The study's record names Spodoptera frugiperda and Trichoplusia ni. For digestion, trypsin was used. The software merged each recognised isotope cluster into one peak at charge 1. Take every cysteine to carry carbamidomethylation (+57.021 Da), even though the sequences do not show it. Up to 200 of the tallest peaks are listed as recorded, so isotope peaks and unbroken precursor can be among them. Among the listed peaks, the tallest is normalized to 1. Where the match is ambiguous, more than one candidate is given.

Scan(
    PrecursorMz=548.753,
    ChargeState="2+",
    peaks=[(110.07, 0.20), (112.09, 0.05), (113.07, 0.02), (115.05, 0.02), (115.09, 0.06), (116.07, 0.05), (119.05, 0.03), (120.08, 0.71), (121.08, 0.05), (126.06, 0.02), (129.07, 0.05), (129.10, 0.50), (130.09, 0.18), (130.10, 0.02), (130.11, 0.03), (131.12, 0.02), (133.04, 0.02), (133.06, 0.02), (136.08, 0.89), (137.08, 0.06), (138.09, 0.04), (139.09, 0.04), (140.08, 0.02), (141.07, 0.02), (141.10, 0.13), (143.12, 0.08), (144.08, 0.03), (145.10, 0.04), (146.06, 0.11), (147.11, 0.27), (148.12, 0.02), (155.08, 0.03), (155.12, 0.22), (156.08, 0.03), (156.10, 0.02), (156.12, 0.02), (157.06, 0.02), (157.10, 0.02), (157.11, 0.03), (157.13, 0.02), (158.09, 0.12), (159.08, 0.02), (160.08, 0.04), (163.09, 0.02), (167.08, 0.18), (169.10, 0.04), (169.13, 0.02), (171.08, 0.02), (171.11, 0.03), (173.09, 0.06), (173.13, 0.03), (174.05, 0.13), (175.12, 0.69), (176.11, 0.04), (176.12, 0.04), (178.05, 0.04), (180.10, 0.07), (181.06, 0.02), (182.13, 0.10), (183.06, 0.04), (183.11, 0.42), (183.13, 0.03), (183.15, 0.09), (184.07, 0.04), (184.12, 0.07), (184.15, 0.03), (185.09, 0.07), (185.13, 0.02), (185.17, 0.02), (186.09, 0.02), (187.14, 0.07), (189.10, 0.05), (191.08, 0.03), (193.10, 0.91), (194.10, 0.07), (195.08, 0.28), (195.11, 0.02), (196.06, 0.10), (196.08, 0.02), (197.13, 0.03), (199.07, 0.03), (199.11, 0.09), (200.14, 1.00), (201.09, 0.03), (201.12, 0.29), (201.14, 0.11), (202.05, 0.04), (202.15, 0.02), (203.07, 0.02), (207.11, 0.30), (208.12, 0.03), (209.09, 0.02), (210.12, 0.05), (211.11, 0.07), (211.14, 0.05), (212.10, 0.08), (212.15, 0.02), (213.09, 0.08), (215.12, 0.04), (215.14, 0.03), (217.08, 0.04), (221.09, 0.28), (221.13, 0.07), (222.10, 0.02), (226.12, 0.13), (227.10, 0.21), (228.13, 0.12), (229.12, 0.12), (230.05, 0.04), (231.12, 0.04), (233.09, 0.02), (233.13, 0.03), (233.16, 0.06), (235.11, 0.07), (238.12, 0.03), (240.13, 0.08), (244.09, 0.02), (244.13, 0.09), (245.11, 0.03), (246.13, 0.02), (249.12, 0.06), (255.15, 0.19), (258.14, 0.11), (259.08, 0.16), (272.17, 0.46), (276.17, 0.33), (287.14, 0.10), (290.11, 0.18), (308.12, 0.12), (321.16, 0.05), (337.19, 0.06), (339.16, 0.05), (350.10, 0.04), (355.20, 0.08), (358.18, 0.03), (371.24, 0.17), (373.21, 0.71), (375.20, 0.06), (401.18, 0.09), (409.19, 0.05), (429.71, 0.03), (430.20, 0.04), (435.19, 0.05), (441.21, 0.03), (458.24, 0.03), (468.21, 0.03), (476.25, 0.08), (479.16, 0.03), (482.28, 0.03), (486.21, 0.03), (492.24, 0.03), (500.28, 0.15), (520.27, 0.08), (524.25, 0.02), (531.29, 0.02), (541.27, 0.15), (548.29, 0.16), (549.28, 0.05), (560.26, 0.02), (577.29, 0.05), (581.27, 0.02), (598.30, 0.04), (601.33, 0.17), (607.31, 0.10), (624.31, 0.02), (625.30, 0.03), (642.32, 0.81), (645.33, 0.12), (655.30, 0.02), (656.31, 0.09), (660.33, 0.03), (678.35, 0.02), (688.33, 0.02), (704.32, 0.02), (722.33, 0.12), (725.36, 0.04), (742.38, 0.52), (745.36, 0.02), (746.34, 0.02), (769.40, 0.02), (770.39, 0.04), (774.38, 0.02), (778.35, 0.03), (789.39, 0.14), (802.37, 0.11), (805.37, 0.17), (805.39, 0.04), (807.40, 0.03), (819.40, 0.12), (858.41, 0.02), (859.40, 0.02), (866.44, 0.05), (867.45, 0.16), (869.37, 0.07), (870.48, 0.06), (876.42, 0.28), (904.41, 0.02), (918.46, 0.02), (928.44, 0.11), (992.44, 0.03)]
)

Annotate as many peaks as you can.
immonium F at 120.08, immonium F isotope at 121.08, y(1)-H2O at 129.10, y(1)-NH3 at 130.09, y(1)-H2O isotope at 130.11, y(1) at 147.11, y(1) isotope at 148.12, a(2) at 200.14, a(2) isotope at 201.14, a(2) 2nd isotope at 202.15, b(2)-H2O at 210.12, b(2)-NH3 at 211.11, b(2) at 228.13, y(2)-H2O at 258.14, int(M[Oxidation]DS) at 350.10, y(3)-H2O at 355.20, y(3) at 373.21, y(7)++ at 435.19, y(4) at 520.27, y(5) at 607.31, y(6)-H2O at 704.32, y(6) at 722.33, y(7)-CH4SO at 805.37, y(7) at 869.37, y(8)-CH4SO at 918.46

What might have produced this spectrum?
NIM[Oxidation]DSFPEK 0.99

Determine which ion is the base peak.
The signal at m/z 200.14 is annotated a(2): the first 2 residues (NI), charge 1+, minus CO.

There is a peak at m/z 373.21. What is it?
Peak at m/z 373.21, assigned y(3): the last 3 residues (PEK), charge 1+.

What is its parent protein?
Uncharacterized protein LOC118272067 isoform X1 (LOC118272067, A0A9R0EUK9, Spodoptera frugiperda), residues 245 to 253 (other genes whose proteins hold it: 1).

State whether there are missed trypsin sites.
None present.